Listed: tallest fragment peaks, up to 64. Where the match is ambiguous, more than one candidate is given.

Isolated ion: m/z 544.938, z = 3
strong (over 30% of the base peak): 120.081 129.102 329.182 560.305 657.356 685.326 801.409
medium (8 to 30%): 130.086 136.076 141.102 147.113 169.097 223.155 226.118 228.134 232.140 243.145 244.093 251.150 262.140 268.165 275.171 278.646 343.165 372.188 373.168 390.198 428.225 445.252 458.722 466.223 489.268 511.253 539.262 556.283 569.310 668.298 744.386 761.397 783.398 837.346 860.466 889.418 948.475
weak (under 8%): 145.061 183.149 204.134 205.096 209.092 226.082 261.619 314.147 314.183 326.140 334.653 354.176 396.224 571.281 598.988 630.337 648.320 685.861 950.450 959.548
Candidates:
#1 NKANQEFGSPAVQDK: 99%
Modifications: none | Elemental formula: C69H109N21O25 | Share of listed intensity explained: 80% | Bond coverage: 13 of 14 | Protein: Uncharacterized protein (NEMVEDRAFT_v1g242082, A7S0Z4) | Position in protein: 403-417 | Order not fixed by the main ion series: N1-K2
Fragment assignments: y1 = 147.113, y2 = 262.140, y3 = 390.198, y4 = 489.268, y5 = 560.305, y6 = 657.356, y6++ = 329.182, y7 = 744.386, y8 = 801.409, y9 = 948.475, y10++ = 539.262, b2 = 243.145, b3 = 314.183, b4 = 428.225, b5 = 556.283, b5++ = 278.646, b6 = 685.326, b6++ = 343.165, b8 = 889.418, y1-H2O = 129.102, y1-NH3 = 130.086, y3-H2O = 372.188, y3-NH3 = 373.168, y8-H2O = 783.398, b2-NH3 = 226.118, b6-NH3 = 668.298, b6-NH3++ = 334.653, int PA-CO = 141.102, int GS = 145.061, int PA = 169.097, int FG = 205.096, int VQ = 228.134, int QD = 244.093, int PAV = 268.165, int ANQ = 314.147, int PAVQ = 396.224, int PAVQD = 511.253, immonium F = 120.081

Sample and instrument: Species of origin: Nematostella vectensis. The sample was digested using trypsin. The peptide ions were fragmented by HCD; the mass spectrometer was Q Exactive.